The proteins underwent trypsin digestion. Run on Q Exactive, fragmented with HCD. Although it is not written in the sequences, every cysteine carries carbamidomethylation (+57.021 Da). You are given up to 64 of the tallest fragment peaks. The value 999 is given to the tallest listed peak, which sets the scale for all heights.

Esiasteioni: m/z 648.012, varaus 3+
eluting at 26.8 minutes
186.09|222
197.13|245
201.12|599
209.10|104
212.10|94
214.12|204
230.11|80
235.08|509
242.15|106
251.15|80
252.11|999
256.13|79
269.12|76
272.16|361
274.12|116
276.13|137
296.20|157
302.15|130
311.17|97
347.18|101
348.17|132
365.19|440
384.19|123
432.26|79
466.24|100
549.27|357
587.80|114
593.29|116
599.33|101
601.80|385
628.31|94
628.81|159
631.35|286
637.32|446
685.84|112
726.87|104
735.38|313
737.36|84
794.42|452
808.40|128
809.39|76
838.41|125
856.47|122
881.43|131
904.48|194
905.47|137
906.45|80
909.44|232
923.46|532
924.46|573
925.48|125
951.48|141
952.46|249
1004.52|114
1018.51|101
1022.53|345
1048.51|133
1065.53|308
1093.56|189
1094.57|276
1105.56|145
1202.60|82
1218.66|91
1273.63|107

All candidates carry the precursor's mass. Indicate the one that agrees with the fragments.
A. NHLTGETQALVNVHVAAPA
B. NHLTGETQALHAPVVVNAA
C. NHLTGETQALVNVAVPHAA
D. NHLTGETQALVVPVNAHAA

B, that is, NHLTGETQALHAPVVVNAA.

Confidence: almost certain
Identified fragments:
235.08	b2-17
252.11	b2
272.16	internal LTG
296.20	internal PVV
347.18	b3-18
348.17	b3-17
365.19	b3
466.24	b4
593.29	b11-17(2+)
601.80	b11(2+)
628.31	b12-18(2+)
628.81	b12-17(2+)
637.32	b12(2+)
685.84	b13(2+)
726.87	b14-17(2+)
735.38	b14(2+)
924.46	a9
952.46	b9
1048.51	b10-17
1065.53	b10
1202.60	b11
1273.63	b12